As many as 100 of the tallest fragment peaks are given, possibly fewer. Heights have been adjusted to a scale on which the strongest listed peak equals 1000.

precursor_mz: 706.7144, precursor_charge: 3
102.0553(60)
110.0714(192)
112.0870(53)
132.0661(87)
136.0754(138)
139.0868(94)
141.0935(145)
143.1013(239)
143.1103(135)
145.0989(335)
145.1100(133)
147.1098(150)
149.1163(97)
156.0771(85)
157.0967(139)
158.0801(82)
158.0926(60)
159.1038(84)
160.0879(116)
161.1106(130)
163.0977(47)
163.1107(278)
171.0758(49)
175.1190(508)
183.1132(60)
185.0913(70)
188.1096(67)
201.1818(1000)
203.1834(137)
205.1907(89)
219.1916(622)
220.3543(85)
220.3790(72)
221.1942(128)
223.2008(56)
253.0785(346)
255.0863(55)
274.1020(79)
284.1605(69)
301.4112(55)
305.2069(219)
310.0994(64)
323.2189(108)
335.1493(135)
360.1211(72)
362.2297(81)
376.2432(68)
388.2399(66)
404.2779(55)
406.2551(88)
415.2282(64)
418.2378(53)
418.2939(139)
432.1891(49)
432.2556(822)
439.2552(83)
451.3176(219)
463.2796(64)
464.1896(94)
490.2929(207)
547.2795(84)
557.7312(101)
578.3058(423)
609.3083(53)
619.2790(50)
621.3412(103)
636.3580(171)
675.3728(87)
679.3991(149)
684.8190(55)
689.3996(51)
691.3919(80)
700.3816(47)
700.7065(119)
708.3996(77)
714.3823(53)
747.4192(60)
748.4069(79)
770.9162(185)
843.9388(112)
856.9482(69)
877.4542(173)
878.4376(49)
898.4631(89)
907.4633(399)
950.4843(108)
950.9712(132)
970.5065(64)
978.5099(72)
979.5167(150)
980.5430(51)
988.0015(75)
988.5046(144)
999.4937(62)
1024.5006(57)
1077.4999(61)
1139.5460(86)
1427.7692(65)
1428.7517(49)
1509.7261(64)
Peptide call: [iTRAQ8plex]-TGDIGEFDK[iTRAQ8plex]DGSIR
Reliability: 99%
Runners-up: none
Mods: an iTRAQ 8-plex tag on the N-terminus and an iTRAQ 8-plex tag on K9; Formula: C77[13C]14H148N24[15N]2O31; Calculated mass: 2117.1214 Da; Precursor error: -0.0 ppm; Intensity explained: 29%; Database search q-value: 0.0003; Order not shown by the fragments: F7-D8, G11-I13
Peak annotations: 102.06 imm. E, 112.09 imm. R-17, 158.09 y1-17, 175.12 y1, 406.26 b1, 415.23 y4-17, 432.26 y4, 463.28 b2, 490.29 y6(2+), 547.28 y5, 578.31 b3, 621.34 y8(2+), 691.39 b4, 700.71 p-18(3+), 714.38 y10(2+), 748.41 b5, 770.92 y11(2+), 843.94 b10(2+), 856.95 y13(2+), 877.45 b6, 907.46 b12-17(2+), 1139.55 b8

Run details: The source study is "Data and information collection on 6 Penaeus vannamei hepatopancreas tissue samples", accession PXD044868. Organism of origin: Penaeus vannamei. Experimental condition: material: hepatopancreas; treatment: white spot syndrome virus infection; time: 12 h post infection. Cleavage enzyme: trypsin. Instrument | Q Exactive HF.